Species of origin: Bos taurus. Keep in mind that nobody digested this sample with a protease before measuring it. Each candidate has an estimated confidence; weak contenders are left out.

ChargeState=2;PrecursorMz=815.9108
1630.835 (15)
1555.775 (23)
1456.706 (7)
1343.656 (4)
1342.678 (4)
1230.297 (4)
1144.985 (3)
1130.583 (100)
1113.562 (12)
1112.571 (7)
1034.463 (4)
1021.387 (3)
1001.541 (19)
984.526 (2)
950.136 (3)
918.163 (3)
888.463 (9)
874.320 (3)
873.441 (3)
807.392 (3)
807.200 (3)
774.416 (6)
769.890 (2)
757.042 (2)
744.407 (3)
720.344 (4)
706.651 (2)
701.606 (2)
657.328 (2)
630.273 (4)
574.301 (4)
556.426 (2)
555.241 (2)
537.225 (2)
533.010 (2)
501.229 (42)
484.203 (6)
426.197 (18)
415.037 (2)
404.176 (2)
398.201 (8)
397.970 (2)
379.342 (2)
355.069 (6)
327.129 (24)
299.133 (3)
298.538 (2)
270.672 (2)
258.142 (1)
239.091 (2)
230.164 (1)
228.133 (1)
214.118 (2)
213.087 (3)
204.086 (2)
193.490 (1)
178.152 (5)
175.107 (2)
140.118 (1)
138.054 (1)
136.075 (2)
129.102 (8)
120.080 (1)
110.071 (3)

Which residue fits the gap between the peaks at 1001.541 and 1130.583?
Gap 129.042: glutamate (E), residue mass 129.043.

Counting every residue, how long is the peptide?
A total of 16 residues.

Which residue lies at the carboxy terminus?
The residue is glycine (G).

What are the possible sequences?
SGLKGMSLNLEPDNVG, 99%

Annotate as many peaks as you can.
{"y2": 175.107, "int(PD)": 213.087, "int(NV)": 214.118, "int(LN)": 228.133, "b3": 258.142, "int(PDN)": 327.129, "y4": 404.176, "int(PDNV)": 426.197, "y5-NH3": 484.203, "y5": 501.229, "b6": 574.301, "y6": 630.273, "b14-NH3 2+": 720.344, "b8": 774.416, "precursor-NH3 2+": 807.392, "b9": 888.463, "b10": 1001.541, "b11-H2O": 1112.571, "b11-NH3": 1113.562, "b11": 1130.583, "b14": 1456.706, "b15": 1555.775}